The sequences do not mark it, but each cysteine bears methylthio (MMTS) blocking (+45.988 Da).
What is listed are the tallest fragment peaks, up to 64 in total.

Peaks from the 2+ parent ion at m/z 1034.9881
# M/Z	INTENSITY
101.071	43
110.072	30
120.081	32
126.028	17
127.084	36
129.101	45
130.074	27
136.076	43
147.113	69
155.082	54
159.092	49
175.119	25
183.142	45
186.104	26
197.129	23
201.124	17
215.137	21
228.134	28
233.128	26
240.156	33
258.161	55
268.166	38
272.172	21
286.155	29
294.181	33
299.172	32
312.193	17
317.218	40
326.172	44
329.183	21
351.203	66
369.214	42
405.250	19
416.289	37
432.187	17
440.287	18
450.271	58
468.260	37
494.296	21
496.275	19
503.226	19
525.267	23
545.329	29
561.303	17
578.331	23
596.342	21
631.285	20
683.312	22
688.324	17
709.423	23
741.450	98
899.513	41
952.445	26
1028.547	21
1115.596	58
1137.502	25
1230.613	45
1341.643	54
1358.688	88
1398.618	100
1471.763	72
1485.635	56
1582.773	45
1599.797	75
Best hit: WVQGLSPEGYTYYYNTK
Certainty: 0.85
Monoisotopic mass: 2067.9578 Da
Mass error: +1.9 ppm
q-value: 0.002
Protein: WW domain-binding protein 4 (WBP4, Q5F457)
Location: 140-156
Organism: Gallus gallus
Observed mass: 2067.962 Da
Termini: one end was not made by the enzyme
Residues whose order the peaks leave open: W1-V2, Q3-L5, P7-Y10, T11-Y12, Y14-T16
Explained peaks:
Q immonium 101.07
y1-H2O 129.10
Y immonium 136.08
y1 147.11
W immonium 159.09
a2 258.16
b2 286.16
y4 525.27
y5 688.32
y7 952.45
y11 1398.62
y12 1485.64

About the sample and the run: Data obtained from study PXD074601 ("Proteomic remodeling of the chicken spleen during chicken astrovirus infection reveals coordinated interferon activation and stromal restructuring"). Species sampled: Gallus gallus. Sample conditions: strain: specific-pathogen-free White Leghorn; material: spleen; time: 4 days post-infection. Digestion of the proteins employed trypsin. Instrument used: Q Exactive.